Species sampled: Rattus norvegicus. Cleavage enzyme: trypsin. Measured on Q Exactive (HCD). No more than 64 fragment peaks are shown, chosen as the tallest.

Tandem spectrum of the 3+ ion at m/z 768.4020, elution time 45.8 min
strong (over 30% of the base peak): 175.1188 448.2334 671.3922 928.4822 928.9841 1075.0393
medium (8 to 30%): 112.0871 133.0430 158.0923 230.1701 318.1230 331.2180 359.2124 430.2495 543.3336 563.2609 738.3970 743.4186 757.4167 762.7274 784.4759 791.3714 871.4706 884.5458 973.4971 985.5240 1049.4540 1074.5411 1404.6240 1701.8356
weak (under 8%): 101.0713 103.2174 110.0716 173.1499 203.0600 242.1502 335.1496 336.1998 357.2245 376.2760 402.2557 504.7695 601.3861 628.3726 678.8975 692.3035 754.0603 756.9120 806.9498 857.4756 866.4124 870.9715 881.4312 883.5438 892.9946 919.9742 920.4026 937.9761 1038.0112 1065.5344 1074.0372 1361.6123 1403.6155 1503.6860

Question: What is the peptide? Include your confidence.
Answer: (tmt)-EAIQLVNTREEVEDLC(cam)R, probability 99%

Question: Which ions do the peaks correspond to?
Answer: 175.1188 y1 +R; 335.1496 y2 +C(cam); 448.2334 y3 +L; 563.2609 y4 +D; 692.3035 y5 +E; 791.3714 y6 +V; 1049.4540 y8 +EE; 359.2124 b1 +(tmt)-E; 430.2495 b2 +A; 543.3336 b3 +I; 671.3922 b4 +Q; 784.4759 b5 +L; 883.5438 b6 +V; 756.9120 b11(2+); 870.9715 b13(2+) +VE; 928.4822 b14(2+) +D; 158.0923 y1-NH3; 318.1230 y2-NH3; 1403.6155 y11-NH3; 919.9742 b14-NH3(2+); 331.2180 a1; 402.2557 a2; 762.7274 precursor-NH3(3+); 242.1502 internal IQ; 101.0713 immonium Q; 112.0871 immonium R-NH3; 133.0430 immonium C(cam); 230.1701 whole tag; 871.4706 b13(2+) M+1